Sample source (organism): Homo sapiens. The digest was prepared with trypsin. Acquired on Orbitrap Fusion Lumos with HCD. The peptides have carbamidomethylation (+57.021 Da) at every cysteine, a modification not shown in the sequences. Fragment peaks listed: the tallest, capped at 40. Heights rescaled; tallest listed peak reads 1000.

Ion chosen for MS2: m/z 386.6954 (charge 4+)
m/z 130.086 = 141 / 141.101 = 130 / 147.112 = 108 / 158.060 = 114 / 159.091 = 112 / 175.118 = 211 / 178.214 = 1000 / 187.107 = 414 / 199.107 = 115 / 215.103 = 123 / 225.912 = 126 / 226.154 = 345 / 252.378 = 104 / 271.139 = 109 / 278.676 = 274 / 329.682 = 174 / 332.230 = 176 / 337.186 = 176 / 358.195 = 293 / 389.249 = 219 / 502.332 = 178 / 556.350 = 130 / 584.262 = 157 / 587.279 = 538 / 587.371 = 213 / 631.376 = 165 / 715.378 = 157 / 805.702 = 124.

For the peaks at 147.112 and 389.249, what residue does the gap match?
A difference of 242.137 is observed; it matches lysine (K) with a diglycine remnant of ubiquitin, residue mass 242.138.

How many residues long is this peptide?
12 amino acid residues.

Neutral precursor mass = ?
Subtract 1.00728 from the m/z and multiply the result by 4: 1542.752 Da.

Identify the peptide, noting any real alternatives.
- KPENDDDVEIK(gg)K | 0.99

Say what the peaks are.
{"226.15": "b2", "389.25": "y2", "502.33": "y3", "337.19": "b3-18", "631.38": "y4", "584.26": "b5", "130.09": "y1-17", "147.11": "y1"}

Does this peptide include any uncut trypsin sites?
Count: 0.

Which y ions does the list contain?
y1, y2, y3 and y4.